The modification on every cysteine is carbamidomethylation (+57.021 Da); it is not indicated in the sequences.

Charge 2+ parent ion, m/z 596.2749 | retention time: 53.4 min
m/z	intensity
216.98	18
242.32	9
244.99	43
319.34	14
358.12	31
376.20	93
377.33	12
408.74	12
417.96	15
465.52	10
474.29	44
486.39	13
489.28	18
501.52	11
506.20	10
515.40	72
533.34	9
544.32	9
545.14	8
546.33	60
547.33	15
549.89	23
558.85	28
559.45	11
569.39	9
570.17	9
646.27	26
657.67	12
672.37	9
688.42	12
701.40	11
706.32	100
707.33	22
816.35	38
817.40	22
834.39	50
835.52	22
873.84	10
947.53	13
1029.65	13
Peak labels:
a2: 216.98
b2: 244.99
b3: 358.12
y4: 376.20
y4 13C: 377.33
y8²⁺: 417.96
y9²⁺: 474.29
y5: 489.28
b9²⁺: 515.40
y6: 546.33
y6 13C: 547.33
b10²⁺: 558.85
b5: 646.27
y7: 706.32
y7 13C: 707.33
b7: 816.35
y8: 834.39
y8 13C: 835.52
y9: 947.53
Proposed peptide: DEIQCGLGRSG, probability 0.99
Modified residues: only the fixed ones; Precursor mass error: +0.2 ppm; Matched intensity: 75%; Cleavages seen: 8 of 10; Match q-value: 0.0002; Source protein: Probable acetylornithine aminotransferase, mitochondrial (arg1, O74548); Protein positions: 263-273; Organism: Schizosaccharomyces pombe; Order not fixed by the main ion series: D1-E2, G8-R9

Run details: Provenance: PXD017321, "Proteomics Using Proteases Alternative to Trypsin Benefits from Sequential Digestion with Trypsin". Material from Schizosaccharomyces pombe OY26 was analysed. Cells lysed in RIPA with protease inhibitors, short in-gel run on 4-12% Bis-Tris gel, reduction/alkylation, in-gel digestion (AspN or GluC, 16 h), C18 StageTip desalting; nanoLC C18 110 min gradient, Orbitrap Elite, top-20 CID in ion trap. Conditions of this sample: strain: oy26; material: whole cell lysate; extract: in-gel digest with AspN. Peptides were generated by digestion with Asp-N. These are CID spectra acquired on LTQ Orbitrap Elite. The fragment scans are low resolution (about ±0.5 m/z).